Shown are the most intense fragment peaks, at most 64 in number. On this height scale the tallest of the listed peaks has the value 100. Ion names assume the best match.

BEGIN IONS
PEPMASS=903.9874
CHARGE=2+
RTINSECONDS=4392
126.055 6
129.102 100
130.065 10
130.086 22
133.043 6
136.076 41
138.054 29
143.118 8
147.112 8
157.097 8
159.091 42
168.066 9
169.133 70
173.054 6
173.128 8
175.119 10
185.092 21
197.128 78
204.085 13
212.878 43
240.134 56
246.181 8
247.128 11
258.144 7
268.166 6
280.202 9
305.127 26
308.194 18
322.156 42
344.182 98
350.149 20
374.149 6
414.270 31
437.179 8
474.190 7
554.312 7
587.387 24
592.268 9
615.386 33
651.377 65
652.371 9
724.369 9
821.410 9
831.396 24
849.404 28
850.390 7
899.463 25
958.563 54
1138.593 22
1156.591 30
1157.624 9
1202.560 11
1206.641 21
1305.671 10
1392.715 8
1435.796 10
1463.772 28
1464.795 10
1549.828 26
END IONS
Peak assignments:
y3	344.182
y6	651.377
b2-H2O	240.134
y9	958.563
int PPLPPL	615.386
b10	1156.591
b7	849.404
b13	1463.772
y14	1549.828
b7-H2O	831.396
b10-H2O	1138.593
int PPL	308.194
y2	247.128
a13	1435.796
int PDELH	592.268
a7	821.410
y5	554.312
b2	258.144
Sequences that fit:
1) EKPDELHPPLPPLPVE (confidence 90%)
Modifications: none | Error: +2.2 ppm | Share of listed intensity explained: 39% | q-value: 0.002 | Protein match: Alpha-2-macroglobulin (DPMN_107739, A0A9D4K7I7) | Protein positions: 569-584 | Taxon: Dreissena polymorpha | Observed mass: 1805.960 Da | Cleavage: one end was not made by the enzyme

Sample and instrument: The origin of the sample is Dreissena polymorpha. Proteins were proteolysed with trypsin. The measurements were made on Q Exactive HF.